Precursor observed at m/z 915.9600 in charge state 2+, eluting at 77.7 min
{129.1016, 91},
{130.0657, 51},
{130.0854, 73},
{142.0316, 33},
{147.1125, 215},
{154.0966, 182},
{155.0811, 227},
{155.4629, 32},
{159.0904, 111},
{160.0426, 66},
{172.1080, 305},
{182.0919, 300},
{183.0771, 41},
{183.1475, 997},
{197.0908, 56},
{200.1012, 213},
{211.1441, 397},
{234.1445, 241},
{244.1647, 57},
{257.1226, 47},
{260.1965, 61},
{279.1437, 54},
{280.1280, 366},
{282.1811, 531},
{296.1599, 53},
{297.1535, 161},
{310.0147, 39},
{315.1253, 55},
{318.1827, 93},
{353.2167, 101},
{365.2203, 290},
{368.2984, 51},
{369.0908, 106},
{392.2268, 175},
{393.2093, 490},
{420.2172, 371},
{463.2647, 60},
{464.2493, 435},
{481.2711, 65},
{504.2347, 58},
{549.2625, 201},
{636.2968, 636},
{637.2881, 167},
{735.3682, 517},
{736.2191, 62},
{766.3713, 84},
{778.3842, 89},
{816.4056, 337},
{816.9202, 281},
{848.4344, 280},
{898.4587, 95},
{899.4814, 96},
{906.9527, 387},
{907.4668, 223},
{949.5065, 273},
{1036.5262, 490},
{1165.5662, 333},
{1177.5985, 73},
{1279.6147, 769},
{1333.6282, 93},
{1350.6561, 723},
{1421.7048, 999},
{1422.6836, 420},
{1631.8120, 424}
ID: QAPIAANESTIVSEWSK (99%)
Chemical formula: C80H127N21O28
Calculated monoisotopic mass: 1829.9159 Da
Mass error: -5.7 ppm
Taxon: Saccharomyces cerevisiae
Neutral mass: 1829.905 Da
Residues whose order the peaks leave open: Q1-A2
Fragment assignments:
mz,ion
129.1016,y1-H2O
130.0854,y1-NH3
147.1125,y1
159.0904,imm(W)
172.1080,a2
182.0919,b2-H2O
183.0771,b2-NH3
183.1475,internal PI-CO
200.1012,b2
211.1441,internal PI
234.1445,y2
257.1226,internal AAN
279.1437,b3-H2O
280.1280,b3-NH3
282.1811,internal API
297.1535,b3
315.1253,internal ANE
353.2167,internal APIA
392.2268,b4-H2O
393.2093,b4-NH3
420.2172,y3
463.2647,b5-H2O
464.2493,b5-NH3
481.2711,b5
549.2625,y4
636.2968,y5
735.3682,y6
778.3842,b8-NH3
816.4056,y15²⁺
848.4344,y7
906.9527,parent-H2O²⁺
907.4668,parent-NH3²⁺
949.5065,y8
1036.5262,y9
1165.5662,y10
1177.5985,b12-H2O
1279.6147,y11
1333.6282,y12-NH3
1350.6561,y12
1421.7048,y13
1631.8120,y15

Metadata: Organism of origin: Saccharomyces cerevisiae. Proteins were proteolysed with trypsin. The instrument in this experiment was Q Exactive; ions were fragmented by HCD.